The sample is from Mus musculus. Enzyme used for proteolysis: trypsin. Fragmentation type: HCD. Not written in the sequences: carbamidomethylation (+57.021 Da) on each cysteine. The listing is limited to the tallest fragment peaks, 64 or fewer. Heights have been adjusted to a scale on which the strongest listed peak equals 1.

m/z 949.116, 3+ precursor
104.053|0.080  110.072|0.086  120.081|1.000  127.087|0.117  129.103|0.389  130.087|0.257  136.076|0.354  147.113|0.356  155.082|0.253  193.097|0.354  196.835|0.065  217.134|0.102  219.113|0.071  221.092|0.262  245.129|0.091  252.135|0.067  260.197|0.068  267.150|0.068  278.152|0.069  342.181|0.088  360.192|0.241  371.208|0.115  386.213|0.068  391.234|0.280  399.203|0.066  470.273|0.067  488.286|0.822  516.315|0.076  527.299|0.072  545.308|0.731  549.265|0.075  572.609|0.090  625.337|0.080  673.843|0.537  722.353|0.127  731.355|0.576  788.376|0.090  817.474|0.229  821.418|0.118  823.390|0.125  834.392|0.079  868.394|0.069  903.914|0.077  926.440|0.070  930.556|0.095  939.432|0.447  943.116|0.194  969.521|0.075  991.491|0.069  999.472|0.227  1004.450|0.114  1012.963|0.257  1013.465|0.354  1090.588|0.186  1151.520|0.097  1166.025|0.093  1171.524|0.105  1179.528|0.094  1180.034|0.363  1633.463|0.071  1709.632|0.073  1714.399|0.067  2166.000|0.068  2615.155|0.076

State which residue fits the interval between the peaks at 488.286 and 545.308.
Between the peaks lies a gap of 57.022, matching glycine (G), for which the residue mass is 57.021.

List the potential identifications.
QTRPYRLATGSDDNCAAFFEGPPFK
ID confidence: 0.99

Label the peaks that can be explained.
147.11 is y1, 391.23 is y3, 488.29 is y4, 545.31 is y5, 821.42 is y7, 386.21 is b3, 673.84 is b12(2+), 731.36 is b13(2+), 788.38 is b14(2+), 868.39 is b15(2+), 903.91 is b16(2+), 939.43 is b17(2+), 1012.96 is b18(2+), 1179.53 is b21(2+), 129.10 is y1-H2O, 130.09 is y1-NH3, 470.27 is y4-H2O, 969.52 is b8-NH3, 722.35 is b13-H2O(2+), 1004.45 is b18-NH3(2+), 943.12 is prec-H2O(3+), 127.09 is int. GP-CO, 155.08 is int. GP, 217.13 is int. PF-CO, 219.11 is int. AF, 245.13 is int. PF, 252.14 is int. GPP, 342.18 is int. PPF, 399.20 is int. GPPF, 120.08 is imm. F, 136.08 is imm. Y, 1013.47 is b18(2+)+i

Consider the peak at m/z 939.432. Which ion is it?
Assignment for m/z 939.432: b17(2+), i.e. the first 17 residues (QTRPYRLATGSDDNCAA), charge 2+.

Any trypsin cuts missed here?
1, after R6.

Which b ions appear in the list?
b3, b12, b13, b14, b15, b16, b17, b18 and b21.

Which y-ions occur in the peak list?
y1, y3, y4, y5 and y7.